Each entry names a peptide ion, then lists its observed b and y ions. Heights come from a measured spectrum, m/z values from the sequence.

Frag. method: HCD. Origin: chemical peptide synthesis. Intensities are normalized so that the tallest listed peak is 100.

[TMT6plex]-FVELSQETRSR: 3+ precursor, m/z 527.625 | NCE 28
175.119 18 y1
260.154 82 y4 2+
262.151 9 y2
324.675 5 y5 2+
377.239 10 b1
388.704 7 y6 2+
432.220 6 y7 2+
476.307 15 b2
488.762 100 y8 2+
519.300 6 y4
602.818 20 y10 2+
605.350 88 b3
648.342 6 y5
660.361 11 b9 2+
703.878 21 b10 2+
718.434 32 b4
805.466 13 b5
1062.567 7 b7

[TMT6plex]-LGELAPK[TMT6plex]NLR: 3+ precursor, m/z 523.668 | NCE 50
175.119 66 y1
288.203 11 y2
343.254 23 b1
400.276 29 b2
402.246 6 y3
428.782 4 y5 2+
464.301 3 y6 2+
520.843 3 y7 2+
529.318 100 b3
584.379 3 b7 2+
585.364 2 y8 2+
613.875 2 y9 2+
641.400 5 b8 2+
642.402 34 b4
713.440 17 b5
856.557 7 y5
927.594 4 y6
1040.678 1 y7
1226.742 3 y9

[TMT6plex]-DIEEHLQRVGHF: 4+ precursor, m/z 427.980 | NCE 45
166.086 13 y1
303.145 6 y2
345.197 100 b1
360.167 3 y3
417.561 2 b8 3+
427.216 9 b5 2+
428.743 1 y7 2+
458.281 30 b2
547.788 2 b7 2+
587.324 26 b3
615.336 2 y5
625.838 2 b8 2+
716.366 15 b4
743.395 5 y6
853.425 2 b5
856.479 4 y7

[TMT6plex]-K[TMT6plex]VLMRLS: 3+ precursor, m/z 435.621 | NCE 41
106.050 8 y1
219.134 6 y2
294.218 33 b1 2+
343.752 62 b2 2+
375.235 6 y3
400.294 100 b3 2+
465.814 36 b4 2+
506.276 9 y4
543.865 2 b5 2+
587.428 4 b1
619.360 14 y5
686.497 3 b2
718.428 13 y6
799.581 2 b3
930.621 2 b4

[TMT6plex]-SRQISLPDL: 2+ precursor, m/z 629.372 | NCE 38
132.102 3 y1
247.129 14 y2
317.202 2 b1
344.182 85 y3
357.727 8 b4 2+
401.243 65 b5 2+
457.266 5 y4
457.785 39 b6 2+
473.303 9 b2
506.311 14 b7 2+
563.825 100 b8 2+
601.362 4 b3
714.446 4 b4
785.440 10 y7
801.478 20 b5
914.562 22 b6
1126.642 2 b8

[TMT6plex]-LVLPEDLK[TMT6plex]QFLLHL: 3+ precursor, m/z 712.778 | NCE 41
132.102 1 y1
269.161 100 y2
343.254 65 b1
382.245 9 y3
442.323 87 b2
555.407 100 b3
683.939 55 b8 2+
747.968 78 b9 2+
781.502 9 b5
821.503 60 b10 2+
878.045 31 b11 2+
896.529 32 b6
897.540 14 y13 2+
934.587 7 b12 2+
1009.613 4 b7
1484.867 2 y10

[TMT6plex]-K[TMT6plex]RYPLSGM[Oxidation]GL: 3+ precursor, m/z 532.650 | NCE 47
132.102 100 y1
189.123 48 y2
372.268 27 b2 2+
453.800 14 b3 2+
502.326 17 b4 2+
558.868 23 b5 2+
602.384 48 b6 2+
630.895 78 b7 2+

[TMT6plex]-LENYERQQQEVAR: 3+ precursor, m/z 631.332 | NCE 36
175.119 100 y1
246.156 13 y2
343.254 20 b1
345.224 22 y3
472.297 26 b2
474.267 12 y4
507.776 33 y8 2+
517.777 19 b6 2+
572.297 4 y9 2+
581.806 9 b7 2+
586.340 48 b3
602.326 23 y5
645.836 25 b8 2+
653.829 4 y10 2+
709.865 26 b9 2+
710.850 32 y11 2+
730.384 26 y6
749.403 32 b4
774.386 100 b10 2+
775.371 41 y12 2+
823.920 32 b11 2+
858.443 35 y7
859.439 61 b12 2+
878.446 33 b5
1290.664 4 b8